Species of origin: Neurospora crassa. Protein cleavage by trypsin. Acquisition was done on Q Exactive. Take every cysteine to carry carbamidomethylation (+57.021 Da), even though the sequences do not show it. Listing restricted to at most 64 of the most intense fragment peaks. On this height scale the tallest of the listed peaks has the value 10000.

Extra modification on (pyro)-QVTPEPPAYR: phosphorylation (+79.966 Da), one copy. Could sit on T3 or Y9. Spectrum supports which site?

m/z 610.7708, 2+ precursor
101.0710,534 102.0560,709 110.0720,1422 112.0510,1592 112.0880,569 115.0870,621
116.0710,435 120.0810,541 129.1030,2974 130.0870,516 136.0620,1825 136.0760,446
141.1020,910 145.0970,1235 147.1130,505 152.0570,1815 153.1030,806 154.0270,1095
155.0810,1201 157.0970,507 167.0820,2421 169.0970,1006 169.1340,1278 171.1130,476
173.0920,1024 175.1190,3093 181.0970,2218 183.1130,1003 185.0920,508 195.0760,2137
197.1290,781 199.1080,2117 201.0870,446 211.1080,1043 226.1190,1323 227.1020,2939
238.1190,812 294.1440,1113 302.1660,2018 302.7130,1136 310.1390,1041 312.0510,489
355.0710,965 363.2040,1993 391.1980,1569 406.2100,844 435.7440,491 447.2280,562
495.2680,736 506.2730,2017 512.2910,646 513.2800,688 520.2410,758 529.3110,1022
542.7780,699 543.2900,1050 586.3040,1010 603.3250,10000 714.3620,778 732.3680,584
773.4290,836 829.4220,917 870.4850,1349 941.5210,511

The site is T3, and the peptide is written (pyro)-QVT(ph)PEPPAYR. Ion(s) y5^2 at 302.1660, y4 at 506.2730 and y5 at 603.3250: match for T3, no match for Y9.

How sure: high
Peak assignments:
| m/z | ion |
|---|---|
| 101.0710 | Q immonium |
| 102.0560 | E immonium |
| 112.0880 | R-17 immonium |
| 136.0760 | Y immonium |
| 175.1190 | y1 |
| 183.1130 | a2 |
| 211.1080 | b2 |
| 294.1440 | b3-98 |
| 302.1660 | y5^2 |
| 391.1980 | b4-98 |
| 406.2100 | y7-18^2 |
| 506.2730 | y4 |
| 520.2410 | b5-98 |
| 586.3040 | y5-17 |
| 603.3250 | y5 |
| 714.3620 | y6-18 |
| 732.3680 | y6 |
| 829.4220 | y7 |